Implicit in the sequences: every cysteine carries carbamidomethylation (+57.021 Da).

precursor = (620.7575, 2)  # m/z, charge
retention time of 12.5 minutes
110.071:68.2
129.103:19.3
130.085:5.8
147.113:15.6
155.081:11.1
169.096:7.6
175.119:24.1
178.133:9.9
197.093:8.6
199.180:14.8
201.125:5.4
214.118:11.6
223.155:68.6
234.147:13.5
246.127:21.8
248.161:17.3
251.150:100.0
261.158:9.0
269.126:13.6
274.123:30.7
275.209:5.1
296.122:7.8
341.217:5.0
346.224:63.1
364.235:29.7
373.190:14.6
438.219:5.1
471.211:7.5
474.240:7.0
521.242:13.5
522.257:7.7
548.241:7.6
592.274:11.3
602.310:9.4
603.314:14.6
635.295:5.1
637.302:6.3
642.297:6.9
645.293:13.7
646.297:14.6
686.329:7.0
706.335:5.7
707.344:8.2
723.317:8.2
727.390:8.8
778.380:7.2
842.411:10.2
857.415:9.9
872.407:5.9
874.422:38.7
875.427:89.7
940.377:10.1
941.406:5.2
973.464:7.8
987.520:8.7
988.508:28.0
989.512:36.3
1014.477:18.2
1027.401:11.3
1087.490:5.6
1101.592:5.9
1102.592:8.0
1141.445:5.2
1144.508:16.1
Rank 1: VNSGCMAMENK (probable, 90%)
PTMs: only the fixed ones
Monoisotopic mass: 1239.5046 Da
Share of listed intensity explained: 12%
Backbone bonds with an ion: 8 of 10
Protein match: Microtubule actin crosslinking factor 1 (MACF1, A0AAA9T0L5)
Residues: 5109-5119
Protein's organism: Bos taurus
Residues whose order the peaks leave open: G4-C5, M8-E9
Labelled peaks:
- 147.113: y1
- 261.158: y2
- 521.242: y4
- 592.274: y5
- 723.317: y6
- 940.377: y8
- 1027.401: y9
- 1141.445: y10
- 214.118: b2
- 129.103: y1-H2O
- 130.085: y1-NH3
- 197.093: b2-NH3
Looks chimeric with: HLIPAANTGESK, charge 2, m/z 619.33; its peaks: y2 234.147, b2 251.150, b3 364.235, y6 635.295, y7 706.335, y9 874.422

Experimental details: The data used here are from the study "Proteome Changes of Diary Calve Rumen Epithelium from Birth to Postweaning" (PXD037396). The sample was sourced from Bos taurus. The sample: strain: Holstein; material: rumen epithelium. Peptides were produced with trypsin as the protease. Acquisition: HCD on Q Exactive HF.